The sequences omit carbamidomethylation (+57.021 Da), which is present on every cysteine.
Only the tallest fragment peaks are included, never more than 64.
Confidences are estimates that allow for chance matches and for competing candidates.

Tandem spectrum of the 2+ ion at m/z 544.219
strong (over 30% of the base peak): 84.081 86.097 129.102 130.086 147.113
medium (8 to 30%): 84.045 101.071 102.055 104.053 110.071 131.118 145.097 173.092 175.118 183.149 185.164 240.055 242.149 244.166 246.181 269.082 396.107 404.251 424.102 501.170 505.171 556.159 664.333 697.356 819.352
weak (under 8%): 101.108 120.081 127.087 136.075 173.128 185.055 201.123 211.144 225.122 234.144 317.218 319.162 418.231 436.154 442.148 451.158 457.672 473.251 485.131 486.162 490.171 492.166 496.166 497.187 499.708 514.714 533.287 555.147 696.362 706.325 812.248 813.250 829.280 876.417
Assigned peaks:
  86.10 Imm-L/I
  84.08 Imm-K-NH3
  147.11 y1
  129.10 y1-H2O
  130.09 y1-NH3
  242.15 b2
  396.11 a3
  246.18 y2
  424.10 b3
  84.05 Imm-E-H2O
  664.33 y6
  101.07 Imm-Q
  404.25 y4
  104.05 Imm-M
  102.06 Imm-E
  225.12 b2-NH3
  317.22 y3
  533.29 y5
  101.11 Imm-K
  555.15 b4
Best candidate: LQEMESAVK plus an iron(III) ion in place of three protons (+52.911 Da), site not determined (probable)
Protein match: Myosin-9 (Myh9, Q8VDD5); Protein positions: 1794-1802

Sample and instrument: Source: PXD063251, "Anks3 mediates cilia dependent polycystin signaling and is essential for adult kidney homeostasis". The material is from Mus musculus. Experimental condition: strain: Pkd1 flox/flox; Pax8rtTA; TetOCre; material: primary kidney cell culture; extract: anti-Anks3 immunoprecipitate, 75 kDa gel band. Enzymatic digestion was performed using trypsin. The instrument was Q Exactive Plus.